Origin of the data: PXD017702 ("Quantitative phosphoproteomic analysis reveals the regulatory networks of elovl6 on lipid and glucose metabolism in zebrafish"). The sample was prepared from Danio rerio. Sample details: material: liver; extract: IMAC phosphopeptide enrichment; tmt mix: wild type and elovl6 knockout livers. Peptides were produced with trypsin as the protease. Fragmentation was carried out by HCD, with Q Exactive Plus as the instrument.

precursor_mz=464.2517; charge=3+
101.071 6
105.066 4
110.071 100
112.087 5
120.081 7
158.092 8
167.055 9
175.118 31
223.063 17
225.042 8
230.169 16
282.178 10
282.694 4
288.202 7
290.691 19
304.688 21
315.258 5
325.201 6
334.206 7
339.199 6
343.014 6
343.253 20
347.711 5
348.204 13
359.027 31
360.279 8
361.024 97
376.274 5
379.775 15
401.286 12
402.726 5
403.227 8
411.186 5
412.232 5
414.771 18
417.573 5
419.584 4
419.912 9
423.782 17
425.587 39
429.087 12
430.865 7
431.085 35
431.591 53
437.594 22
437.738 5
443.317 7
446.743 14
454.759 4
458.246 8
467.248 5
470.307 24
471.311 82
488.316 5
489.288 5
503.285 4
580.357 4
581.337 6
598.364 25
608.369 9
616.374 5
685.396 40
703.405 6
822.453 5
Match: [+229.1629]-LQHS[+79.9663]QSILR
ID confidence: 65%
Lower-ranked matches: [+229.1629]-LQHSQS[+79.9663]ILR [35%]
The fragments leave the site open.
Precursor neutral mass: 1389.733 Da
Fragment ions under the best match:
  101.07 immonium Q
  110.07 immonium H
  112.09 immonium R-NH3
  158.09 y1-NH3
  175.12 y1
  230.17 intact tag
  288.20 y2
  304.69 b3 2+
  315.26 a1
  339.20 b4-H3PO4 2+
  343.25 b1
  401.29 y3
  403.23 b5-H3PO4 2+
  431.59 prec-H3PO4 3+
  443.32 a2
  446.74 b6-H3PO4 2+
  458.25 prec-H2O 3+
  470.31 y4-H2O
  471.31 b2
  488.32 y4
  503.29 b7-H3PO4 2+
  598.36 y5-H2O
  608.37 b3
  616.37 y5
  685.40 y6-H3PO4
  822.45 y7-H3PO4